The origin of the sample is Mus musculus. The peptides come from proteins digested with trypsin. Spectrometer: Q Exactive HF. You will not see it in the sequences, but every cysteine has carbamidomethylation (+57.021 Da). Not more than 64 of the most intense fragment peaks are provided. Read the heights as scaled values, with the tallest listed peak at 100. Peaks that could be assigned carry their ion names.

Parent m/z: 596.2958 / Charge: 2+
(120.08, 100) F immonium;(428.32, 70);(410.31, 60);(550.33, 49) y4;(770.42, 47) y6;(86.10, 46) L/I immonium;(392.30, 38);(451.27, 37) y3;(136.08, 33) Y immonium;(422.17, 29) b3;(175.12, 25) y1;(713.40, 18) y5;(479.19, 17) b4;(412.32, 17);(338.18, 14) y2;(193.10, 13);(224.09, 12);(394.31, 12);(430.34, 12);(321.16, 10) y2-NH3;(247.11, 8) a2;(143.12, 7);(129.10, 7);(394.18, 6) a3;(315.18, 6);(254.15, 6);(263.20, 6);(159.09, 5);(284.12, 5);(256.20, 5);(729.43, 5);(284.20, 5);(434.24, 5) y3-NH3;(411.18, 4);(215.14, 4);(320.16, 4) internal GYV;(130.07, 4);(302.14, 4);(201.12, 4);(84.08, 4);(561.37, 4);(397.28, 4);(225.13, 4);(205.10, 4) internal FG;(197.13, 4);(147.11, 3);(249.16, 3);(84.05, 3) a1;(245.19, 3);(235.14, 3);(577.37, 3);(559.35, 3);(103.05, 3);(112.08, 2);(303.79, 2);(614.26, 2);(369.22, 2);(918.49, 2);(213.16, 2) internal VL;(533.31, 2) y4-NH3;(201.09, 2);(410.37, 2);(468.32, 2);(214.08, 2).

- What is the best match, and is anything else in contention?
  (-17.03)-QYFGYVLYR - 99%